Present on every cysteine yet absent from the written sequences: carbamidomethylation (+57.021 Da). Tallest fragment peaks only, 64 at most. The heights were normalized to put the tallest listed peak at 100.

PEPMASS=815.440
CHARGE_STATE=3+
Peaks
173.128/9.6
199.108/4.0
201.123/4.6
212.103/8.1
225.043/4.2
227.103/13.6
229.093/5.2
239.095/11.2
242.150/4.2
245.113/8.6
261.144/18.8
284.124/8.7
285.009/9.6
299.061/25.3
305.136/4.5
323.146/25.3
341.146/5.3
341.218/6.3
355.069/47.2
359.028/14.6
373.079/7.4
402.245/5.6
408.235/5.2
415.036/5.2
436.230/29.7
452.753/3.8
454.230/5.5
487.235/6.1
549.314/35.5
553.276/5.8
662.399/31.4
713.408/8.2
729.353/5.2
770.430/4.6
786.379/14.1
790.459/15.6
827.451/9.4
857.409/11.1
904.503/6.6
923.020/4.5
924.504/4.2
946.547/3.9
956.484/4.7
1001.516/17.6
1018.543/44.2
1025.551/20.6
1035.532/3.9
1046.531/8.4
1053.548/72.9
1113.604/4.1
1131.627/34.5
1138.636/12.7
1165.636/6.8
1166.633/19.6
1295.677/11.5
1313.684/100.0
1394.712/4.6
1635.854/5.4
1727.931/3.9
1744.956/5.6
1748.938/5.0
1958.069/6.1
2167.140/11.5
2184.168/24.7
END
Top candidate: ANHLLLQNNLPAVRW(kyn)VGGPEIE
Confidence: 85%
Modified residues: oxidation to kynurenine on W15 | Elemental formula: C109H174N32O32 | Monoisotopic mass: 2443.2972 Da | Matched intensity: 57% | Bond coverage: 12 of 21 | Source protein: T-complex protein 1 subunit epsilon (CCT5, P48643) | Residues whose order the peaks leave open: A1-H3, P11-V13, R14-W15, V16-G18, P19-E20, I21-E22
Marked peaks:
  199.108 int(PE-28)
  212.103 int(GGP)
  227.103 int(PE)
  229.093 int(NN)
  242.150 int(LQ)
  261.144 y2
  284.124 int(GPE)
  305.136 b3-18
  323.146 b3
  341.146 int(GGPE)
  408.235 a4
  436.230 b4
  452.753 b8(2+)
  487.235 y4
  549.314 b5
  662.399 b6
  713.408 int(PAVRW(kyn)V)
  790.459 b7
  904.503 b8
  1001.516 b9-17
  1018.543 b9
  1046.531 y9
  1131.627 b10
  1295.677 y12-18
  1313.684 y12
  1727.931 b15-17
  1744.956 b15
  1958.069 b18
  2167.140 b20-17
  2184.168 b20

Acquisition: The sample was obtained from Homo sapiens. Affinity- and ion-exchange-purified Sgk3 was reduced, alkylated with iodoacetamide, digested with GluC in urea/ammonium bicarbonate, and desalted on C18 stagetips. Nano-LC on a C18 column with a 60 min gradient, then data-dependent HCD on a Q Exactive HF or HF-X. Sample details: strain: HEK 293T cells (expression host); material: purified recombinant Sgk3 protein; extract: GluC digest. Protein cleavage by Glu-C. Charge deconvolution was applied to those fragments whose charge was readable.